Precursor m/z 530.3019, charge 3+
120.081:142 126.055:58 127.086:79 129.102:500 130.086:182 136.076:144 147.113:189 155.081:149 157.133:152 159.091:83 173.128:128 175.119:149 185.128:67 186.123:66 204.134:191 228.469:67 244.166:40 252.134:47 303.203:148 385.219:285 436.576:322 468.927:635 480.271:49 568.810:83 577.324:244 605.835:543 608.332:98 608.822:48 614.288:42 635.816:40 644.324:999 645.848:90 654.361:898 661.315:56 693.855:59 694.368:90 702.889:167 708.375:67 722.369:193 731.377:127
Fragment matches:
m/z 157.133: a2
m/z 175.119: y1
m/z 185.128: b2
m/z 252.134: int(PPG)
m/z 436.576: y13(3+)
m/z 468.927: y14(3+)
m/z 480.271: y9(2+)
m/z 568.810: y11-NH3(2+)
m/z 577.324: y11(2+)
m/z 605.835: y12(2+)
m/z 645.848: y13-NH3(2+)
m/z 654.361: y13(2+)
m/z 694.368: y14-NH3(2+)
m/z 702.889: y14(2+)
Ranking:
  ALPPGPPTGATANRLR (strong, 90%)
Calculated mass: 1587.8845 Da; Bonds covered: 6 of 15; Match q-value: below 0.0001; Taxon: Homo sapiens; Residues the ladder does not order: A1-L2, T8-L15

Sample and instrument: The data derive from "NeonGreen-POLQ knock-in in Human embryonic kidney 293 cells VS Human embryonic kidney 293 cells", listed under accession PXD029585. Organism(s): Homo sapiens. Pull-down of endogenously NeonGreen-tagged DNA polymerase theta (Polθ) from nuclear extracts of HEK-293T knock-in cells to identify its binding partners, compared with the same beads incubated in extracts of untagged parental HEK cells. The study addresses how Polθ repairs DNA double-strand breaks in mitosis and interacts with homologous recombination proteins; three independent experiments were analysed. Sample details: strain: HEK-293T; material: nuclear extract; extract: mNeonGreen-Trap immunoprecipitation. Protein digestion was performed with trypsin. Note that the data were acquired on Orbitrap Exploris 480 with HCD fragmentation.